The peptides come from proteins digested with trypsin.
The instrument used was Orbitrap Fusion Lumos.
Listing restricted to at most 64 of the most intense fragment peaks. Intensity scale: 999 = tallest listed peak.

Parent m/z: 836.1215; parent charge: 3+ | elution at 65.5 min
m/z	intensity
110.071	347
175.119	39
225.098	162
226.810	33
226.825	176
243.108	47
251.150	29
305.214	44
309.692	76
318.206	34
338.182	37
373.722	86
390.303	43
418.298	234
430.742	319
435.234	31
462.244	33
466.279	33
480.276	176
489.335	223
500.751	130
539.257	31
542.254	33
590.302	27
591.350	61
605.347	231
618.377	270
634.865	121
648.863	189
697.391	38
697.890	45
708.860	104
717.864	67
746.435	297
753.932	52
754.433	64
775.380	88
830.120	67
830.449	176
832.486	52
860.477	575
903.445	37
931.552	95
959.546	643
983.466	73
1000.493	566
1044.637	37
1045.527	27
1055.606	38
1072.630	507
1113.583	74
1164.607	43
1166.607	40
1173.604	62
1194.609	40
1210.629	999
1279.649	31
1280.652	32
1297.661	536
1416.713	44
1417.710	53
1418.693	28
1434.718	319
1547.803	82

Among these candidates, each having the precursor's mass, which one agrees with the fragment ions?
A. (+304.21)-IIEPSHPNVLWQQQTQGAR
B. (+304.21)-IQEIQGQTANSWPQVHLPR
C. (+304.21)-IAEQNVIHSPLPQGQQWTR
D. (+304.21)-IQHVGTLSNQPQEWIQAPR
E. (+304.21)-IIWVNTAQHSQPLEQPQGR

(C)
Matched ions (b and y): 3 for A, 3 for B, 24 for C, 3 for D and 3 for E.

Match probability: 0.99
Annotation:
y1: 175.119
y3: 462.244
y4: 590.302
y6: 775.380
y7: 903.445
y8: 1000.493
y8(2+): 500.751
y9: 1113.583
y10: 1210.629
y11: 1297.661
y12: 1434.718
y12(2+): 717.864
y13: 1547.803
b1: 418.298
b2: 489.335
b3: 618.377
b4: 746.435
b5: 860.477
b6: 959.546
b7: 1072.630
b8(2+): 605.347
b9(2+): 648.863
b10(2+): 697.391
b11(2+): 753.932
y8-NH3: 983.466
y11-H2O: 1279.649
y12-H2O: 1416.713
y12-H2O(2+): 708.860
b7-NH3: 1055.606
a1: 390.303
a5: 832.486
a6: 931.552
a7: 1044.637
precursor-H2O(3+): 830.120
precursor-NH3(3+): 830.449
int HS: 225.098
int QN: 243.108
int IH: 251.150
int IHS: 338.182
int IHSP: 435.234
int PQGQQ: 539.257
H immonium: 110.071
whole tag: 305.214
b10(2+)+i: 697.890
b11(2+)+i: 754.433
y11-H2O+i: 1280.652
y12-H2O+i: 1417.710